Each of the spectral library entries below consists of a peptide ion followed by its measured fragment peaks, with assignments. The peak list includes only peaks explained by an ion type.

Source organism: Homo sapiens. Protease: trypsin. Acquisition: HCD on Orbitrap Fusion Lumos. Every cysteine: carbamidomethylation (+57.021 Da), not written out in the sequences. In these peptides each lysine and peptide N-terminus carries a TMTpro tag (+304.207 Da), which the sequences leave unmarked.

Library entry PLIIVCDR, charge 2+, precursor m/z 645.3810
158.093 : 7 y1-NH3
175.119 : 100 y1
273.120 : 7 y2-NH3
290.146 : 8 y2
305.215 : 20 whole tag
433.150 : 18 y3-NH3
450.177 : 9 y3
487.357 : 9 a2
515.352 : 32 b2
532.219 : 5 y4-NH3
549.245 : 10 y4
600.442 : 10 a3
628.436 : 59 b3
662.329 : 19 y5
741.520 : 39 b4
775.413 : 12 y6
840.588 : 24 b5
888.499 : 12 y7
1115.636 : 23 b7
Chance of being right: 99%

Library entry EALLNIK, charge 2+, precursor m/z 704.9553
305.215 : 21 whole tag
341.219 : 2 LLN internal
406.263 : 11 a1
412.256 : 3 ALLN internal
434.258 : 61 b1
451.321 : 79 y1
477.300 : 7 a2
505.295 : 61 b2
564.405 : 44 y2
590.384 : 15 a3
618.379 : 89 b3
661.421 : 6 y3-NH3
678.448 : 76 y3
695.950 : 10 precursor-H2O++
696.443 : 25 precursor-NH3++
731.463 : 83 b4
791.532 : 50 y4
817.512 : 9 a5
845.506 : 100 b5
904.616 : 28 y5
930.595 : 11 a6
958.590 : 68 b6
975.653 : 39 y6
Chance of being right: 99%

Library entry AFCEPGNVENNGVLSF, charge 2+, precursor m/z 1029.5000
166.086 : 3 y1
172.071 : 3 GN internal
173.128 : 3 LS-CO internal
201.123 : 8 LS internal
229.093 : 6 NN internal
253.118 : 8 y2
269.124 : 11 PGN internal
271.140 : 5 GNV internal
286.114 : 9 NNG internal
305.214 : 3 whole tag
348.257 : 3 a1
368.193 : 5 PGNV internal
376.252 : 17 b1
415.157 : 6 ENNG internal
497.235 : 5 PGNVE internal
523.320 : 17 b2
611.278 : 3 PGNVEN internal
655.356 : 4 a3
683.351 : 19 b3
784.399 : 14 a4
812.394 : 100 b4
909.447 : 3 b5
966.468 : 10 b6
1052.516 : 6 a7
1062.499 : 3 b7-H2O
1080.511 : 36 b7
1151.585 : 5 a8
1179.579 : 29 b8
1291.597 : 2 b9-NH3
1308.623 : 21 b9
1422.670 : 5 b10
1593.730 : 3 b12
Chance of being right: 99%

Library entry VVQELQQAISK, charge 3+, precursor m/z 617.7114
172.108 : 3 QA-CO internal
200.103 : 4 QA internal
240.098 : 9 QE-H2O internal
242.150 : 11 LQ internal
257.124 : 12 QQ internal
258.108 : 5 QE internal
305.214 : 5 whole tag
328.162 : 5 QQA internal
353.182 : 5 QEL-H2O internal
370.209 : 4 LQQ internal
371.192 : 3 QEL internal
376.288 : 3 a1
404.283 : 26 b1
416.765 : 4 y5-H2O++
451.320 : 28 y1
480.793 : 4 y6-H2O++
503.351 : 33 b2
538.352 : 99 y2
631.410 : 33 b3
651.436 : 51 y3
722.473 : 32 y4
732.458 : 6 a4
743.424 : 2 b4-NH3
760.452 : 100 b4
833.505 : 5 y5-NH3
845.539 : 5 a5
850.531 : 11 y5
873.536 : 49 b5
961.564 : 2 y6-NH3
973.597 : 3 a6
978.588 : 2 y6
983.589 : 2 b6-H2O
1001.594 : 25 b6
1129.656 : 3 b7
Chance of being right: 99%